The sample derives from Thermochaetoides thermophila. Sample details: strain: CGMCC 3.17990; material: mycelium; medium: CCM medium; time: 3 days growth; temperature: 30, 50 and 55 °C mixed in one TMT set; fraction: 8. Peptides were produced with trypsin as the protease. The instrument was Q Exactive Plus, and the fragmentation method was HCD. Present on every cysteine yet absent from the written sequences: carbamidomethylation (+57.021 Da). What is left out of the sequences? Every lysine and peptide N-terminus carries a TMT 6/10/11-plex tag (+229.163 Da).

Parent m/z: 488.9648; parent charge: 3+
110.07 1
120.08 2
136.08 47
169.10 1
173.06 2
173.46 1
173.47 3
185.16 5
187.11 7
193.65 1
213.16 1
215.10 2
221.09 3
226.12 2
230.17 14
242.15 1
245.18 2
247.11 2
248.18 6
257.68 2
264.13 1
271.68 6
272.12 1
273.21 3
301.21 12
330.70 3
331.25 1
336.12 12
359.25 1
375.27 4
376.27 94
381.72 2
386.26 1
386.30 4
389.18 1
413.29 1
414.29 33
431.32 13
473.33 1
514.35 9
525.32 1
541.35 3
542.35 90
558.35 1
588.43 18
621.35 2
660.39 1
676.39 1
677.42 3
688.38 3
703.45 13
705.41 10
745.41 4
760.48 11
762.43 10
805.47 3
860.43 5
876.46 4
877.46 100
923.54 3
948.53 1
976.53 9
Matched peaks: 136.08 [imm(Y)], 173.06 [internal GD], 185.16 [internal VI-CO], 187.11 [internal DV-CO], 213.16 [internal VI], 215.10 [internal DV], 221.09 [internal YG], 230.17 [tag ion], 242.15 [internal LQ], 245.18 [y2^2], 272.12 [internal GDV], 273.21 [a1], 301.21 [b1], 336.12 [internal YGD], 359.25 [y1-NH3], 376.27 [y1], 386.30 [a2], 414.29 [b2], 514.35 [a3], 525.32 [b3-NH3], 542.35 [b3], 588.43 [y3], 677.42 [a4], 688.38 [b4-NH3], 703.45 [y4], 705.41 [b4], 745.41 [b5-NH3], 760.48 [y5], 762.43 [b5], 860.43 [b6-NH3], 877.46 [b6], 923.54 [y6], 948.53 [a7], 976.53 [b7]
Candidates, best first:
  ALQYGDVIK (near certain)
Elemental formula: C62[13C]8H115N13[15N]2O18 | Calculated monoisotopic mass: 1463.8754 Da | Matched intensity: 88% | Backbone bonds with an ion: 8 of 8 | Species: Chaetomium thermophilum | Observed mass: 1463.873 Da